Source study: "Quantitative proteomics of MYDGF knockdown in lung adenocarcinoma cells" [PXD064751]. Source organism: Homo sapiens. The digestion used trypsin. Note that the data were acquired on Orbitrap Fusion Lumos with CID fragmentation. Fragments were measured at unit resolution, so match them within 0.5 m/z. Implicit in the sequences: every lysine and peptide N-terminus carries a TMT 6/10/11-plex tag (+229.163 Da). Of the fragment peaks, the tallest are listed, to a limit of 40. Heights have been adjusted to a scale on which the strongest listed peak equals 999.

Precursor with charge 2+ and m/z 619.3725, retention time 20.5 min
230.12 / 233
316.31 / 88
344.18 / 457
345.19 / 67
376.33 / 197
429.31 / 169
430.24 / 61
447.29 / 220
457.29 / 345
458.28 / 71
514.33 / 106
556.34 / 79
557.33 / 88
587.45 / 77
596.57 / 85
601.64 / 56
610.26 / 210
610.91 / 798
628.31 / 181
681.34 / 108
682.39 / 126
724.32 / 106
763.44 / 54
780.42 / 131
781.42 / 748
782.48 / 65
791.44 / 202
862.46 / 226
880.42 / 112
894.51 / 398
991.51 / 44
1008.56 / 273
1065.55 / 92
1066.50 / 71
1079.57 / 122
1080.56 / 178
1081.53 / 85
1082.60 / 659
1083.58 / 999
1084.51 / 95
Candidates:
#1 NLGNYAK - 99%
Calculated monoisotopic mass: 1236.7232 Da
Backbone bonds with an ion: 6 of 6
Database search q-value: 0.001
Protein match: Leucine-rich repeat-containing protein 17 (LRRC17, Q8N6Y2)
Protein positions: 185-191
Protein's organism: Homo sapiens
Residues whose order the peaks leave open: none
Peak labels: 376.33 (y1), 447.29 (y2), 724.32 (y4), 781.42 (y5), 894.51 (y6), 344.18 (b1), 457.29 (b2), 514.33 (b3), 628.31 (b4), 791.44 (b5), 862.46 (b6), 316.31 (a1), 429.31 (a2 or y2-18), 458.28 (b2 iso1), 782.48 (y5 iso1)